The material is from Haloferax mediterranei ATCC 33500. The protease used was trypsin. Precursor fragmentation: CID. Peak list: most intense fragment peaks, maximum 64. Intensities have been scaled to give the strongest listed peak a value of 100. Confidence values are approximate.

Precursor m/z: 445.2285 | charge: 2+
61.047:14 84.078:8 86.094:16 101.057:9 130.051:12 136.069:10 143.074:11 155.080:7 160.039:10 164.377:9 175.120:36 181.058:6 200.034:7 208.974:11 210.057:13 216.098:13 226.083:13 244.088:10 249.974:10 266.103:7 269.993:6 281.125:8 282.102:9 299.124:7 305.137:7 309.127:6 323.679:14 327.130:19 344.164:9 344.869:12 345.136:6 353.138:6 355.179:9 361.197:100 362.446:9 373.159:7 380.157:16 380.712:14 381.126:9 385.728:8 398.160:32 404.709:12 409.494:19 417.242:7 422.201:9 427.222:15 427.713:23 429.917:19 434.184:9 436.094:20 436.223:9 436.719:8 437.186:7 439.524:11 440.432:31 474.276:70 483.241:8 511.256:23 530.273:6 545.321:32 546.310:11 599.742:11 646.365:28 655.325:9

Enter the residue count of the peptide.
Number of residues: 7.

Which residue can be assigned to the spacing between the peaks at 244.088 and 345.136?
With a residue mass of 101.048, threonine (T) matches the gap of 101.048.

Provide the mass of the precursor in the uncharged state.
888.442 Da, which is the difference m/z − 1.00728 multiplied by 2.

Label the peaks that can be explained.
* 86.094 = L/I immonium
* 175.120 = y1
* 216.098 = a2
* 226.083 = b2-H2O
* 244.088 = b2
* 327.130 = b3-H2O
* 345.136 = b3
* 361.197 = y2
* 380.712 = y6++
* 398.160 = b4-H2O
* 436.223 = precursor-H2O++
* 436.719 = precursor-NH3++
* 474.276 = y3
* 511.256 = b5-H2O
* 545.321 = y4
* 646.365 = y5

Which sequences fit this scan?
ENTAIWR
Certainty: 99%
Runners-up: none found

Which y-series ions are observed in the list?
y1, y2, y3, y4, y5 and y6.

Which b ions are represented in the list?
b2 and b3.

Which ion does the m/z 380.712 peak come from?
m/z: 380.712 | Ion: y6++ | Description: the last 6 residues (NTAIWR), charge 2+